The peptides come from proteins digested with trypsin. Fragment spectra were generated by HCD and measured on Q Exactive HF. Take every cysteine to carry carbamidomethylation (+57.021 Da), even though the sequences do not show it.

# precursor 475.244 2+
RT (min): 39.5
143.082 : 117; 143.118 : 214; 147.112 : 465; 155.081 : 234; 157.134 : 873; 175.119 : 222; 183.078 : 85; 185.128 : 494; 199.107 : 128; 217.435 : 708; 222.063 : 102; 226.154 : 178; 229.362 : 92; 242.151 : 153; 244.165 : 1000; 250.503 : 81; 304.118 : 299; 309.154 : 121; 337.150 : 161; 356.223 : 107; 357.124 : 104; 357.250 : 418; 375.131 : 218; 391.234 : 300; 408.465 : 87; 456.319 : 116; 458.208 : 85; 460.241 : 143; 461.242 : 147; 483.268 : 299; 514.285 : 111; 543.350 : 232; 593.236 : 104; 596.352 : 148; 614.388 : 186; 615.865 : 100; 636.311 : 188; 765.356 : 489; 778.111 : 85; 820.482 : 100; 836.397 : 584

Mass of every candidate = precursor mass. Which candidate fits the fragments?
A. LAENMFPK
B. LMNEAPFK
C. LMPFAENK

Pick A, LAENMFPK. b and y ions with a match: 7 for A, 3 for B and 3 for C.

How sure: confident
Fragment annotation:
* 147.112 = y1
* 244.165 = y2
* 391.234 = y3
* 636.311 = y5
* 765.356 = y6
* 836.397 = y7
* 185.128 = b2
* 226.154 = y2-H2O
* 157.134 = a2
* 357.124 = internal-ENM-H2O
* 375.131 = internal-ENM